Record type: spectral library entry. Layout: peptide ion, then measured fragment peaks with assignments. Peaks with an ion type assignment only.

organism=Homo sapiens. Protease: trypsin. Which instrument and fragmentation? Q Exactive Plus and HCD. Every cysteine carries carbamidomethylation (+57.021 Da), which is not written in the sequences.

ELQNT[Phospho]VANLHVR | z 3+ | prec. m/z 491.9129
101.072   420 (imm(Q))
102.055   255 (a1)
110.072   436 (imm(H))
112.087   98 (imm(R-17))
143.118   87 (int(VA-28))
158.093   77 (y1-17)
171.113   77 (int(VA))
175.119   792 (y1)
215.139   1000 (a2)
225.123   379 (b2-18)
243.134   186 (b2)
274.187   363 (y2)
319.690   115 (y5^2+)
346.696   89 (y6-17^2+)
353.181   183 (b3-18)
355.207   481 (y6^2+)
404.744   183 (y7^2+)
411.247   520 (y3)
446.263   370 (y8-98^2+)
503.282   253 (y9-98^2+)
524.330   222 (y4)
638.377   504 (y5)
709.410   928 (y6)
808.474   114 (y7)
Match confidence: firm, 99%

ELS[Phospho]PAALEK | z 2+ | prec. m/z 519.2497
102.055   207 (a1)
129.102   703 (y1-18)
130.086   697 (y1-17)
141.102   68 (int(PA-28))
147.113   875 (y1)
157.134   48 (int(AL-28))
169.097   67 (int(PA))
185.129   96 (int(AL))
215.139   1000 (a2)
225.122   590 (b2-18)
240.133   594 (int(PAA))
243.134   207 (b2)
258.145   614 (y2-18)
276.155   479 (y2)
314.686   311 (y6^2+)
349.195   156 (y7-98^2+)
353.218   244 (int(PAAL))
389.238   543 (y3)
460.277   712 (y4)
482.263   66 (int(PAALE))
531.313   583 (y5)
551.281   55 (b6-98)
628.366   478 (y6)
Match confidence: firm, 99%

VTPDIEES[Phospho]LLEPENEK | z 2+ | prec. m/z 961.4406
102.055   40 (imm(E))
129.102   93 (y1-18)
130.087   49 (y1-17)
147.113   84 (y1)
173.129   156 (a2)
185.092   104 (int(PD-28))
199.108   44 (int(TP))
201.123   177 (b2)
213.087   726 (int(PD))
226.082   29 (int(EN-18))
227.102   57 (int(EP))
241.082   31 (int(EE-18))
243.134   59 (int(IE))
244.092   54 (int(EN))
258.145   49 (y2-18)
259.093   33 (int(EE))
276.156   43 (y2)
298.176   80 (b3)
314.134   53 (int(TPD))
326.171   235 (int(PDI))
341.146   107 (int(PEN))
373.173   71 (y3-17)
390.198   186 (y3)
395.193   67 (b4-18)
427.218   58 (int(TPDI))
455.214   189 (int(PDIE))
470.188   133 (int(EPEN))
508.279   40 (b5-18)
519.240   40 (y4)
584.259   88 (int(PDIEE))
598.287   62 (y5-18)
599.271   78 (y5-17)
616.294   1000 (y5)
637.318   30 (b6-18)
727.325   135 (y6-18)
745.335   146 (y6)
766.358   68 (b7-18)
812.393   68 (y14-98^2+)
858.419   91 (y7)
971.512   41 (y8)
1040.522   56 (y9-98)
1169.573   93 (y10-98)
1298.616   84 (y11-98)
Match confidence: firm, 99%

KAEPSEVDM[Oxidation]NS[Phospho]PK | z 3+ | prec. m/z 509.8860
102.055   482 (imm(E))
129.102   1000 (y1-18)
130.086   110 (y1-17)
147.113   286 (y1)
183.112   101 (b2-17)
226.155   115 (y2-18)
244.165   364 (y2)
296.124   95 (int(EPS-18))
311.171   122 (b3-18)
314.135   134 (int(EPS))
329.181   471 (b3)
426.234   97 (b4)
427.230   162 (y4-98)
495.254   351 (b5-18)
513.268   262 (b5)
624.300   128 (b6-18)
642.308   802 (b6)
689.287   173 (y6-98)
723.267   289 (y6-64)
787.267   177 (y6)
Match confidence: firm, 99%

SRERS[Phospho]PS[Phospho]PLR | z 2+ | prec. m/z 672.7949
112.087   115 (imm(R-17))
157.108   44 (y1-18)
175.119   315 (y1)
227.114   173 (b2-17)
244.140   147 (b2)
367.243   36 (y3-18)
373.183   57 (b3)
385.255   202 (y3)
502.234   32 (y8-98^2+)
529.282   38 (b4)
551.330   218 (y5-98)
598.301   112 (b5-98)
623.807   1000 (p-98^2+)
862.358   33 (b7-98)
Match confidence: firm, 99%

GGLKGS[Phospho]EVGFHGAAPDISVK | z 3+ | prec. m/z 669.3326
102.056   80 (imm(E))
110.072   545 (imm(H))
120.081   235 (imm(F))
129.102   1000 (y1-18)
130.087   203 (y1-17)
141.102   67 (int(AP-28))
147.113   347 (y1)
169.097   145 (int(AP))
185.092   66 (int(PD-28))
213.087   117 (int(PD))
242.187   35 (int(LK))
246.181   114 (y2)
333.214   156 (y3)
446.298   245 (y4)
497.770   178 (y10^2+)
554.779   32 (b12-98^2+)
590.293   88 (b13-98^2+)
611.314   76 (b7-98)
625.815   71 (b14-98^2+)
626.313   78 (b14-98^2+ M+1)
636.673   227 (p-98^3+)
639.284   54 (b13^2+)
658.380   120 (y6)
674.807   68 (b14^2+)
729.407   33 (y7)
731.853   102 (b16-98^2+)
776.889   222 (y16-98^2+)
780.851   148 (b16^2+)
857.472   234 (y9)
914.467   119 (b10-98)
994.528   74 (y10)
Match confidence: firm, 99%